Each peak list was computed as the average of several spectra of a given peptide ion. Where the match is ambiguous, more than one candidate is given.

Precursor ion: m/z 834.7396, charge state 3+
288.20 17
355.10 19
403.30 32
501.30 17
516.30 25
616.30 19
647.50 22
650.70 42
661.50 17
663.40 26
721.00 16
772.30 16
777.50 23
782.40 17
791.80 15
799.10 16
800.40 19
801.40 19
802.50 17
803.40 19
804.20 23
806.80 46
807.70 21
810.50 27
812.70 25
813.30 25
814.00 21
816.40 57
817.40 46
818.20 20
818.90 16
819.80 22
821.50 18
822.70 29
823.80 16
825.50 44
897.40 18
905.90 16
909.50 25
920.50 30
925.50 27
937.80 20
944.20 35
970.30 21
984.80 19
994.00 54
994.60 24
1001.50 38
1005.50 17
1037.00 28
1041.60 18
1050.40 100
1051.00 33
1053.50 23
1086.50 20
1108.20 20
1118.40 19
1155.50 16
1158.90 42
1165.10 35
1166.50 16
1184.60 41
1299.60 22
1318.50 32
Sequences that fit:
  GIC(cam)VADPYEITVMQDFFIDLR (confidence 0.99)
Mods: carbamidomethylation on C3 | Molecular formula: C113H172N26O34S2 | Cleavages seen: 15 of 20 | From protein: Complement C3 (C3, P01026) | Organism: Rattus norvegicus | Residues whose order the peaks leave open: G1-C3, P7-Y8, T11-V12, L20-R21
Explained peaks: y2 288.20 | y3 403.30 | y4 516.30 | y5 663.40 | y6 810.50 | y7 925.50 | y8 1053.50 | y9 1184.60 | y13^2 814.00 | y15^2 944.20 | y16^2 1001.50 | y17^2 1037.00 | y18^2 1086.50 | b5 501.30 | b6 616.30 | b9 1005.50 | b10 1118.40 | b16^2 920.50 | b17^2 994.00 | b18^2 1050.40 | b19^2 1108.20 | b18-H2O^2 1041.60 | y19^2 or y9-H2O 1166.50

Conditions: Source organism: Rattus norvegicus. Fragmented using CID. Expect fragment mass errors of up to 0.5 m/z.